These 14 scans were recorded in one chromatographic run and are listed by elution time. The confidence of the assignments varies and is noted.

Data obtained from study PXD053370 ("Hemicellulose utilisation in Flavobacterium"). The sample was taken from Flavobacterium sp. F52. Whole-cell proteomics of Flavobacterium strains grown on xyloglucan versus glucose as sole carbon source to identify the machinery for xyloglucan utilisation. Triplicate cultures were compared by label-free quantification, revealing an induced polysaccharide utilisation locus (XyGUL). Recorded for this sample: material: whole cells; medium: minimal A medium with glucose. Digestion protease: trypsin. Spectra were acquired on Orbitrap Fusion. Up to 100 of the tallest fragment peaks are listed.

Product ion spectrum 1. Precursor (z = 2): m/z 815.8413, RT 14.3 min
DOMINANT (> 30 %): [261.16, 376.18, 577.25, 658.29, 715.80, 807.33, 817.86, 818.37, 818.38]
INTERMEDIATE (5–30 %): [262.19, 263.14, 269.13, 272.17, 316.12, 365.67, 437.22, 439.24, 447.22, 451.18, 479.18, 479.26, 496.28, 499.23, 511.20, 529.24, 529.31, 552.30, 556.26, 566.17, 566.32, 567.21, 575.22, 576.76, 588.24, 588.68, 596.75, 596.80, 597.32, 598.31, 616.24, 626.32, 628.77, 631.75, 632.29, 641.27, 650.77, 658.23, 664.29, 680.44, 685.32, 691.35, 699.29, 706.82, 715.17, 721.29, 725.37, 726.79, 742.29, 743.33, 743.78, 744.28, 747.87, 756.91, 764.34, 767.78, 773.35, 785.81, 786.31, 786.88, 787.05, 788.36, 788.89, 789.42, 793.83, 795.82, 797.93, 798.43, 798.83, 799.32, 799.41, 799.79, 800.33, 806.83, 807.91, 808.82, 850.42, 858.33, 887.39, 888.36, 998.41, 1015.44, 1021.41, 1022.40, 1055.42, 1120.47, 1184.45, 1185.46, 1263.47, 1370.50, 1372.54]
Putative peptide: AEDYHQNYYAN(+0.98)NK
Estimated confidence: likely, 80%
Runners-up: AEDYHQNYYANN(+0.98)K - unlikely, 15%
The fragments leave the site open.
Ions assigned (first sequence): y2 261.16 | b3 316.12 | y3 376.18 | y4 447.22 | a4 451.18 | b4 479.18 | b8^2 511.20 | y9^2 576.76 | y9^2 isotope 577.25 | a5 588.24 | b5 616.24 | y10^2 658.29 | y11^2 715.80 | b6 744.28 | y6 773.35 | precursor-18^2 806.83 | precursor-17^2 807.33 | b7 858.33 | y7 887.39 | y8-17 998.41 | y8 1015.44 | b8 1021.41 | b9 1184.45 | b11 1370.50

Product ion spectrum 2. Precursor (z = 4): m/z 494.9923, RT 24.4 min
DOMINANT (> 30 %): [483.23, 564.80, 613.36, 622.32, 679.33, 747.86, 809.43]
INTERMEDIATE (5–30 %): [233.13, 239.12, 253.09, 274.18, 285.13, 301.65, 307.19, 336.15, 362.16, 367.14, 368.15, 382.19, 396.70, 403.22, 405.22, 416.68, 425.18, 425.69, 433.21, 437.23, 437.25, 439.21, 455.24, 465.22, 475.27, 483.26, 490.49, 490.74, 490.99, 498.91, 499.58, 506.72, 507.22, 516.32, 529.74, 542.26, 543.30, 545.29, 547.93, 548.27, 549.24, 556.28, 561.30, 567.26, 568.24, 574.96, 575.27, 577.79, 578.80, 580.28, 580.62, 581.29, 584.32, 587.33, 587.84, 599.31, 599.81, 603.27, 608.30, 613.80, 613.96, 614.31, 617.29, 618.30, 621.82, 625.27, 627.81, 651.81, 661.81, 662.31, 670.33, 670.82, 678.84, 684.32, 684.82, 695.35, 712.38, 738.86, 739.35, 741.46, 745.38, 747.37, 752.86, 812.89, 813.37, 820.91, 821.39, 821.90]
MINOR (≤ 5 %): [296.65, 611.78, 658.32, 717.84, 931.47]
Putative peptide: HTPFHNN(+0.98)YRPQFYVR
Estimated confidence: likely, 65%
Runners-up: HTPFHN(+0.98)NYRPQFYVR - unlikely, 35%
The fragments leave the site open.
Ions assigned (first sequence): b2 239.12 | y2 274.18 | int(FH) 285.13 | int(HNN(+0.98)) 367.14 | int(PFH) 382.19 | y6-17^2 396.70 | y6^2 405.22 | b7^2 425.18 | y3 437.25 | a4 455.24 | b11^3 465.22 | b4 483.23 | y7^2 483.26 | precursor-18^4 490.49 | precursor-17^4 490.74 | y11^3 498.91 | b8^2 506.72 | y12^3 547.93 | y12^3 isotope 548.27 | int(NN(+0.98)YR) 549.24 | y8-17^2 556.28 | y8^2 564.80 | y13^3 580.28 | y4 584.32 | y9-17^2 613.80 | y14^3 613.96 | y9^2 622.32 | y10-17^2 670.82 | y10^2 679.33 | y5-17 695.35 | y5 712.38 | y11-17^2 739.35 | y11^2 747.86 | y6 809.43 | y12-17^2 812.89 | y12^2 821.39 | y12^2 isotope 821.90

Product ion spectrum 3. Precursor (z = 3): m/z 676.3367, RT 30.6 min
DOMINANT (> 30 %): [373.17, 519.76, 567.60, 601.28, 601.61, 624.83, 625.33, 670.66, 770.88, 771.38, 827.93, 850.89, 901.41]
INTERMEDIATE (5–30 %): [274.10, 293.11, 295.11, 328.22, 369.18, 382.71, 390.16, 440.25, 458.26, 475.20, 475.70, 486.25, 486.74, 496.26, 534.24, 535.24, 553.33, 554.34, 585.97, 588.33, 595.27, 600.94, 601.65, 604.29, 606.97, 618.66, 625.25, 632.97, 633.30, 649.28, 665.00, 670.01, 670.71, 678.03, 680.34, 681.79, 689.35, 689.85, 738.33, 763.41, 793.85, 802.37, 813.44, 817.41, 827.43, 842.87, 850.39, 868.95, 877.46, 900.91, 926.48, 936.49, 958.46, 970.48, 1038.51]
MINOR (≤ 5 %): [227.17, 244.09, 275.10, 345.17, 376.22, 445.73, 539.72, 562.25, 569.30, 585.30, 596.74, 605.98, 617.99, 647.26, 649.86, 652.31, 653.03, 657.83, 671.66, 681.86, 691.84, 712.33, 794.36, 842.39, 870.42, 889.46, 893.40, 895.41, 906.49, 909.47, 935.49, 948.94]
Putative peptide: unidentified

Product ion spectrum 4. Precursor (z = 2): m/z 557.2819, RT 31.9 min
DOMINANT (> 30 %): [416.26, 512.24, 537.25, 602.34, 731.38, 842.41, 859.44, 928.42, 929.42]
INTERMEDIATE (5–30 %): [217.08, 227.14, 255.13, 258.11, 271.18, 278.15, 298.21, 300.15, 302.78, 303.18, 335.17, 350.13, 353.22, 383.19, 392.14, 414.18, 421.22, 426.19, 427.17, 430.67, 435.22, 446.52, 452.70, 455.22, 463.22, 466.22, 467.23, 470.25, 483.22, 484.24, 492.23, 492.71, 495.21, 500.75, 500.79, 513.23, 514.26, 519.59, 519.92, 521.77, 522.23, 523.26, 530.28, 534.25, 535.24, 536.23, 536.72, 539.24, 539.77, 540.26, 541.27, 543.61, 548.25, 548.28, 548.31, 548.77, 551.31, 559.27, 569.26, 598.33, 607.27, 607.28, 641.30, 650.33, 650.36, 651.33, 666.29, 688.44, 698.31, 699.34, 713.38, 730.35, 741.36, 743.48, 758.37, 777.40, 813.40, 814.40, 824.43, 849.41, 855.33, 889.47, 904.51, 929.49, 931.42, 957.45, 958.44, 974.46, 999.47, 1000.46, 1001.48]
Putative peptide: (+26.02)-IDQEWIQR
Estimated confidence: probable, 85%
PTMs: an acetaldehyde adduct on the N-terminus
Calculated monoisotopic mass: 1112.5615 Da
Error: -11.0 ppm
Ions assigned: a2 227.14 | b2 255.13 | y2 303.18 | b3 383.19 | y3 416.26 | y6-18^2 421.22 | a4 484.24 | b4-17 495.21 | b4 512.24 | precursor-18^2 548.28 | precursor-17^2 548.77 | y4 602.34 | b5 698.31 | y5-18 713.38 | y5 731.38 | y6-17 842.41 | y6 859.44 | y7-17 957.45 | y7 974.46

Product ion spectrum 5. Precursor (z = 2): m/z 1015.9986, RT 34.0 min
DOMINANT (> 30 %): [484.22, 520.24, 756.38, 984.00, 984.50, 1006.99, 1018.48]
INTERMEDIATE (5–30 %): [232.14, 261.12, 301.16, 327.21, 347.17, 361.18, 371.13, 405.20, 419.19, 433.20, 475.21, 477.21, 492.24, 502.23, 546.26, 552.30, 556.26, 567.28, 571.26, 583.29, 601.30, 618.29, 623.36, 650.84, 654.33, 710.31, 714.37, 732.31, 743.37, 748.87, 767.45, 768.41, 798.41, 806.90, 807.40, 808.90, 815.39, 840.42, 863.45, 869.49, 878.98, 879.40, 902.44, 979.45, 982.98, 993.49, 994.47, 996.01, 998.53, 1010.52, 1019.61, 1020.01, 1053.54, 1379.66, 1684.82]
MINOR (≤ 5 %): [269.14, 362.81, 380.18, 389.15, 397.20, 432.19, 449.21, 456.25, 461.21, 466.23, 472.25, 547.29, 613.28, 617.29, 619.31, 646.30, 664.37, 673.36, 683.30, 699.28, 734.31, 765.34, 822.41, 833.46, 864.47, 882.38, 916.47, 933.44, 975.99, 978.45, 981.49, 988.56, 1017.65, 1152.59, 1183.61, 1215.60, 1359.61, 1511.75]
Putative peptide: ASM(+15.99)ITPDFVGQTIAVHN(+0.98)GR
Estimated confidence: confident, 98%
PTMs: oxidation on M3 and deamidation on N17
Calculated monoisotopic mass: 2029.9891 Da
Error: -3.2 ppm
Ions assigned: y2 232.14 | y3 347.17 | b4 419.19 | b5-64 456.25 | y4 484.22 | b5-18 502.23 | b5 520.24 | y5 583.29 | b6 617.29 | y6 654.33 | b7 732.31 | y14^2 756.38 | y15^2 806.90 | b8-64 815.39 | y16^2 863.45 | b8 879.40 | b9 978.45 | precursor-64^2 984.00 | precursor-18^2 1006.99 | y10 1053.54 | y11 1152.59 | y14 1511.75 | b16 1684.82

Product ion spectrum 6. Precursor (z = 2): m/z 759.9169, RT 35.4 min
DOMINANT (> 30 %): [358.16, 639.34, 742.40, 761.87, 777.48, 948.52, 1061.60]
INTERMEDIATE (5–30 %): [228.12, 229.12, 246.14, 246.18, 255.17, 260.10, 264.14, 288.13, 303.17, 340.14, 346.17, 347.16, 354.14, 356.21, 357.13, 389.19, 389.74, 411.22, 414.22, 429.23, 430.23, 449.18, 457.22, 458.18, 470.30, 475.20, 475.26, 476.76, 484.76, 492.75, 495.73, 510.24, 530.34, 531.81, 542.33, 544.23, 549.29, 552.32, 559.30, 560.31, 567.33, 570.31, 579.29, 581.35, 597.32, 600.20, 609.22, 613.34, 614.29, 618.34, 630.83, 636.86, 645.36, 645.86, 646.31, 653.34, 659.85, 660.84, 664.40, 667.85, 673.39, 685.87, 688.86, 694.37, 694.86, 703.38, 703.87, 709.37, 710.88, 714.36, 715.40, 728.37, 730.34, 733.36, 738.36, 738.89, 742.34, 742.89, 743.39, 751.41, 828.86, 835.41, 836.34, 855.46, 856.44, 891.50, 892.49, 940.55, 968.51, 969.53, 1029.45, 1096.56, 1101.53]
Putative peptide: VEEVIGDFVNLKR isolated at M+1
Estimated confidence: confident, 99%
PTMs: none
Calculated monoisotopic mass: 1516.8249 Da
Ions assigned: b2 229.12 | b3-18 340.14 | b3 358.16 | a4 429.23 | b4 457.22 | y4 530.34 | b5 570.31 | y11-17^2 636.86 | y11^2 645.36 | y11^2 isotope 645.86 | y7 891.50 | y8 948.52 | y9 1061.60

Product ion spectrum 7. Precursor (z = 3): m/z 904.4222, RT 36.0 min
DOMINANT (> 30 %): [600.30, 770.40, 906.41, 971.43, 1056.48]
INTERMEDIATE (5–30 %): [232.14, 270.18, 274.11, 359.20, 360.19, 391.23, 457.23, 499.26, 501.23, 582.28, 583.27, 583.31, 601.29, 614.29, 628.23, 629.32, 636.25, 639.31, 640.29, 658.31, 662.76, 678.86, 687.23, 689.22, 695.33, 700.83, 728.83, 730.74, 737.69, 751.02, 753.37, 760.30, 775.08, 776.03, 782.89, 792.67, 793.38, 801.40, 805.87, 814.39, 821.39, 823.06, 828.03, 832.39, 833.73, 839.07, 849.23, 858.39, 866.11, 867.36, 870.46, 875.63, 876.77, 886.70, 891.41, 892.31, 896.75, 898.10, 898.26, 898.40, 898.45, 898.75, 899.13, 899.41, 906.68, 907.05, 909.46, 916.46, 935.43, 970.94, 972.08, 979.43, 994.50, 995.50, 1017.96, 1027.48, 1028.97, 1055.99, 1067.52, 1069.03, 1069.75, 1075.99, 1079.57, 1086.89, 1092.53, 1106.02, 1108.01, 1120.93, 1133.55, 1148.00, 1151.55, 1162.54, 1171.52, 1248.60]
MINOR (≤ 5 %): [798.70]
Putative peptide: TDGLNVGLPEGQMGN(+0.98)SEVGHMNLGAGR
Estimated confidence: possible, 60%
Runners-up: TDGLNVGLPEGQ(+0.98)MGNSEVGHMNLGAGR - unlikely, 15%; TDGLNVGLPEGQMGNSEVGHMN(+0.98)LGAGR - unlikely, 10%
The fragments leave the site open.
Ions assigned (first sequence): y2 232.14 | int(VGL) 270.18 | b3 274.11 | y4 360.19 | b5 501.23 | b6-18 582.28 | b6-17 583.27 | b6 600.30 | y12^2 614.29 | b7-18 639.31 | b7-17 640.29 | b8-17 753.37 | b8 770.40 | y25^3 832.39 | y17^2 858.39 | precursor-17^3 898.75 | y19^2 971.43 | y21^2 1056.48 | y22^2 1106.02

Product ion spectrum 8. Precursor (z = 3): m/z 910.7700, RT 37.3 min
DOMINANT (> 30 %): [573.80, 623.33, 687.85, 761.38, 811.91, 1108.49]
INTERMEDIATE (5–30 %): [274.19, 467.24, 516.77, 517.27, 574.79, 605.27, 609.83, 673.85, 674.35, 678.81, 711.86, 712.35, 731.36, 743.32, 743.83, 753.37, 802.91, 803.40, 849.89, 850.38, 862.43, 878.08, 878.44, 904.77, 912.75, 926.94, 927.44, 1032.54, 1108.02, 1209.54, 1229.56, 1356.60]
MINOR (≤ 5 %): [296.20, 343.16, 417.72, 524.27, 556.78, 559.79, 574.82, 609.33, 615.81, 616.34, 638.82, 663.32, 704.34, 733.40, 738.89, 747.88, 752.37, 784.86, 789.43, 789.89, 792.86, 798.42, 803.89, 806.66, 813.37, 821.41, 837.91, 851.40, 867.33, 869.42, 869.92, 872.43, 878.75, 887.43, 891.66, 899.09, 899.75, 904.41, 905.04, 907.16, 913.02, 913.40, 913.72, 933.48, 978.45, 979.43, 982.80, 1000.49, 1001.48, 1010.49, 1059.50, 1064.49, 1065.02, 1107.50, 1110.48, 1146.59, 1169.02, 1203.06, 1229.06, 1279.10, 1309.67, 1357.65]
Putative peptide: VPVVGGHSEAVNVEFTN(+0.98)DFDVNEVR
Estimated confidence: probable, 95%
PTMs: deamidation on N17
Calculated monoisotopic mass: 2729.2933 Da
Error: -1.9 ppm
Ions assigned: y2 274.19 | b3 296.20 | int(NVE) 343.16 | b10^2 467.24 | b11^2 516.77 | y4 517.27 | b12^2 573.80 | y10^2 605.27 | y5 616.34 | b13^2 623.33 | y11^2 678.81 | b14^2 687.85 | y6 731.36 | b8 733.40 | y12^2 743.32 | y12^2 isotope 743.83 | b15-18^2 752.37 | b15^2 761.38 | y13^2 792.86 | b16-18^2 802.91 | b16-17^2 803.40 | b16^2 811.91 | y14^2 849.89 | b9 862.43 | b17^2 869.42 | b17^2 isotope 869.92 | y7 878.44 | precursor-18^3 904.77 | b18^2 926.94 | b10 933.48 | b19^2 1000.49 | b11 1032.54 | b21^2 1107.50 | y9 1108.49 | b12 1146.59 | y10 1209.54 | b23^2 1229.06 | b23^2 isotope 1229.56 | y11 1356.60 | b14-17 1357.65

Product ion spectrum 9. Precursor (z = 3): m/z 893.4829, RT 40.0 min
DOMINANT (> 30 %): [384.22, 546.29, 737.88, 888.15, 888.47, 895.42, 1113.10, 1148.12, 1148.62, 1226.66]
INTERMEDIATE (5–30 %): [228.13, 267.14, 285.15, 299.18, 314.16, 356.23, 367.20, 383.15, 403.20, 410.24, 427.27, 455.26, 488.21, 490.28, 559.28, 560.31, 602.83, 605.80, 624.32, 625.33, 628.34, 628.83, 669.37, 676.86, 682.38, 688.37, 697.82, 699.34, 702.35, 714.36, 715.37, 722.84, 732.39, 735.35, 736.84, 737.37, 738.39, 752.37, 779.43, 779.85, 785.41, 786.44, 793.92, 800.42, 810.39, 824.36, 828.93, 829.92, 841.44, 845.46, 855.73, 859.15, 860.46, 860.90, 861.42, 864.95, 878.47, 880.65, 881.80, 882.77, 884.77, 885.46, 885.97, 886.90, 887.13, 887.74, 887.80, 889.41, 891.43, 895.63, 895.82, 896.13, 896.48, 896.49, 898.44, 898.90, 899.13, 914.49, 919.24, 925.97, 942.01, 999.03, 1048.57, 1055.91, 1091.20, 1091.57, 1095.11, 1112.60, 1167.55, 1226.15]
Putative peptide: VQGVAQVNIIGGQEREIQVN(+0.98)LDAVK
Estimated confidence: possible, 60%
Runners-up: VQGVAQVNIIGGQEREIQ(+0.98)VNLDAVK - unlikely, 25%
The fragments leave the site open.
Ions assigned (first sequence): b2 228.13 | b3-18 267.14 | b3 285.15 | a4 356.23 | b4-17 367.20 | b4 384.22 | a5 427.27 | b5 455.26 | b7 682.38 | y14^2 800.42 | y15^2 828.93 | y24^3 860.46 | y16^2 885.46 | precursor-17^3 887.80 | b17^2 896.49 | y17^2 942.01 | y18^2 999.03 | y19^2 1048.57 | y20^2 1112.60 | y21^2 1148.12 | y21^2 isotope 1148.62 | y23^2 1226.15 | y23^2 isotope 1226.66

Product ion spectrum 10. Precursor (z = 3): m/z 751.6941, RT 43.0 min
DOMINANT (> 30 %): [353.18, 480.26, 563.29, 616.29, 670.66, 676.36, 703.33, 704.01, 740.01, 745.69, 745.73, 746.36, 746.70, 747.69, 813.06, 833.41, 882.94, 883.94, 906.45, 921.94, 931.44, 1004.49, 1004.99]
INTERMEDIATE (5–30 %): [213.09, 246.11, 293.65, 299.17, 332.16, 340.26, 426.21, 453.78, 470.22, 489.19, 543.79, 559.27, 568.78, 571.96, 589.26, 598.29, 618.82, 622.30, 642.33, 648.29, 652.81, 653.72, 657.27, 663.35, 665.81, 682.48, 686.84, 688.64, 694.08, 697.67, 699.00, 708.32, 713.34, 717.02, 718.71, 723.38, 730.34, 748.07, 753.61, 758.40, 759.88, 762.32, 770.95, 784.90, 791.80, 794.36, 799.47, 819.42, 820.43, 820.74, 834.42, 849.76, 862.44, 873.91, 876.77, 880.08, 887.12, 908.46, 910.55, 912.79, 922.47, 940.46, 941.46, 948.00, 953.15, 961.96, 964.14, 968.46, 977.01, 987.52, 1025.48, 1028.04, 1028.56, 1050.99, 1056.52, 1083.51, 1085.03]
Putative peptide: not identified

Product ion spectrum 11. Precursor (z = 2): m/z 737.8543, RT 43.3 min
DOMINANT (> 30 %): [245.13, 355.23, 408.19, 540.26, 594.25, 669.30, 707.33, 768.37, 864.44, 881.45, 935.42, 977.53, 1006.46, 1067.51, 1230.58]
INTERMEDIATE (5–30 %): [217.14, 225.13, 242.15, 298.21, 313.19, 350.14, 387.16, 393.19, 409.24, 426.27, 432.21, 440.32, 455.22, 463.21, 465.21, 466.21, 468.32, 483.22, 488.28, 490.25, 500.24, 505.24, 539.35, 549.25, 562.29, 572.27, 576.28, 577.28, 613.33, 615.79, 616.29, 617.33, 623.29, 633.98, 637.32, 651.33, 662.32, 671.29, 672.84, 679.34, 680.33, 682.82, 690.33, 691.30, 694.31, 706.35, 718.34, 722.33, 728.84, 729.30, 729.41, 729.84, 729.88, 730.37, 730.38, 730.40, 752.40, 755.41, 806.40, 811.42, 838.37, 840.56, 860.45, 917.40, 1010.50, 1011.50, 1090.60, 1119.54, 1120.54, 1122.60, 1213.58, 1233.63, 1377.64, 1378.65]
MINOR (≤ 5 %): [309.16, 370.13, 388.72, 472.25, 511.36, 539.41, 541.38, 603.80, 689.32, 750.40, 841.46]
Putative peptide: PFYGELVEFMSR
Estimated confidence: confident, 99%
PTMs: none
Calculated monoisotopic mass: 1473.6962 Da
Error: -1.5 ppm
Ions assigned: a2 217.14 | b2 245.13 | y3 393.19 | b3 408.19 | int(YGEL) 463.21 | b4 465.21 | y4 540.26 | b5 594.25 | y10^2 615.79 | y10^2 isotope 616.29 | y5 669.30 | a6 679.34 | y11-18^2 680.33 | y11^2 689.32 | b6 707.33 | precursor-18^2 728.84 | y6 768.37 | b7 806.40 | y7-17 864.44 | y7 881.45 | y8 1010.50 | y9 1067.51 | y10 1230.58 | y11 1377.64 | y11 isotope 1378.65

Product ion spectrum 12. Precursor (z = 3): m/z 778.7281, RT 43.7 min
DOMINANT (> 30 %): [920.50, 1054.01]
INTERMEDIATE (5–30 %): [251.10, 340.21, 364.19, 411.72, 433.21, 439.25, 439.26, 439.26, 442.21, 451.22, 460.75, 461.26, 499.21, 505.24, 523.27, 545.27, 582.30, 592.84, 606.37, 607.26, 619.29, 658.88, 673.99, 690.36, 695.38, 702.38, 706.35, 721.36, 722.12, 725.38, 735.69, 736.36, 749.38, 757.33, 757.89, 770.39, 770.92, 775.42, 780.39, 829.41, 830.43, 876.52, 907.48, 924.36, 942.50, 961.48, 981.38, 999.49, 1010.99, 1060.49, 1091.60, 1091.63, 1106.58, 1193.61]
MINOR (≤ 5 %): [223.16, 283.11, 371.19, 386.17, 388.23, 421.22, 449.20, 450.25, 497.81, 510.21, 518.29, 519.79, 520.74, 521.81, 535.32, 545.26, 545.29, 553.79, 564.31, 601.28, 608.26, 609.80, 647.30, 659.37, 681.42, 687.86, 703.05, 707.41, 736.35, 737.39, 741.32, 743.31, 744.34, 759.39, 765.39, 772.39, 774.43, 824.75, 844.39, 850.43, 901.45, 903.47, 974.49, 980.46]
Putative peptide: IISGYSILHAIALGADMC(+57.02)NSAR isolated at M+1
Estimated confidence: possible, 60%
Ions assigned: y5 607.26 | y19^3 673.99 | precursor-18^3 772.39 | y8 924.36 | y9 981.38 | y20^2 1054.01

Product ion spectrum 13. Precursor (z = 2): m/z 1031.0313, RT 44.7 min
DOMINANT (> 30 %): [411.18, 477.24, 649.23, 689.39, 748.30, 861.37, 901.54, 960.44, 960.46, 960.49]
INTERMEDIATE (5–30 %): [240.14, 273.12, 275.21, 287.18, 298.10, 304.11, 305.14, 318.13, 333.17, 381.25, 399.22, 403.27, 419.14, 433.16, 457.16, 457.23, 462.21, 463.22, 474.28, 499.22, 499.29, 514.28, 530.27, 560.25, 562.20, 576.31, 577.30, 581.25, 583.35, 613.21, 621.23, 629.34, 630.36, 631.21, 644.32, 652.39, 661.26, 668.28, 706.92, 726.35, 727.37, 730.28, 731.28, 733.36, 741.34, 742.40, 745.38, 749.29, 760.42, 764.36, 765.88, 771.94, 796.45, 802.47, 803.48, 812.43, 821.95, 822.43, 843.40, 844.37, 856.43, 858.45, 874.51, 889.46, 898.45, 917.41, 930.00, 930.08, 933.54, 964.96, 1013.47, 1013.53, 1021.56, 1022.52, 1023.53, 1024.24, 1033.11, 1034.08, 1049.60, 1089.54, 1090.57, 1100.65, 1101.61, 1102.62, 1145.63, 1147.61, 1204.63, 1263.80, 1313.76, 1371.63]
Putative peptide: SDTDTEVLVN(+0.98)LIEEVQKK
Estimated confidence: probable, 95%
PTMs: deamidation on N10
Calculated monoisotopic mass: 2060.0525 Da
Error: -2.2 ppm
Ions assigned: y2 275.21 | b3 304.11 | y3 403.27 | b4 419.14 | a6 621.23 | b6-18 631.21 | b6 649.23 | y12^2 706.92 | b7-18 730.28 | y6-18 742.40 | b7 748.30 | y6 760.42 | y14^2 821.95 | b8 861.37 | y16^2 930.00 | b9 960.44 | precursor-17^2 1022.52 | y9 1101.61 | y9 isotope 1102.62 | y11 1313.76

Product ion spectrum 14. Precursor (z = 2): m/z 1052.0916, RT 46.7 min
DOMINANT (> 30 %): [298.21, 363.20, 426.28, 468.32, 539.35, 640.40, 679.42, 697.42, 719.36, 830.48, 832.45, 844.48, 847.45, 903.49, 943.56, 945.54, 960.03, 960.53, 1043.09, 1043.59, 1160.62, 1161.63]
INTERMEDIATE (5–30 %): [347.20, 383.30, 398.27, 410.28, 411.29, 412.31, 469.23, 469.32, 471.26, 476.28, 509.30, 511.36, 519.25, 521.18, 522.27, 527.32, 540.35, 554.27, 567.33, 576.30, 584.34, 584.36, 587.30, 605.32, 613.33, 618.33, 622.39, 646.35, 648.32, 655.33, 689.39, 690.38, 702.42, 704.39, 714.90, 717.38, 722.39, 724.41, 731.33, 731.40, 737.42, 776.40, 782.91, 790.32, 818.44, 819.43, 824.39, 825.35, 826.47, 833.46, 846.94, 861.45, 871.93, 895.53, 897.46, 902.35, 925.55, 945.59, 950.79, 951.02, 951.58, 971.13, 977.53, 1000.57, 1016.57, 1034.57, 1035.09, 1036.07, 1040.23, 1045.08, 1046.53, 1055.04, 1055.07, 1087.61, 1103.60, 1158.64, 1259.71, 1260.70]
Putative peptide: IALIGATGFVGSAILNELADR isolated at M+2
Estimated confidence: possible, 50%
Runners-up: IAIIGATGFVGSAILNELADR isolated at M+2 - possible, 50%
I/L variants: identical fragment masses.
Ions assigned (first sequence): b3 298.21 | a4 383.30 | b4 411.29 | b5 468.32 | a6 511.36 | b6 539.35 | b7-18 622.39 | b7 640.40 | b8-18 679.42 | b8 697.42 | y14-18^2 722.39 | b9-18 826.47 | b9 844.48 | b10-18 925.55 | b10 943.56 | b11 1000.57 | b12 1087.61 | b13 1158.64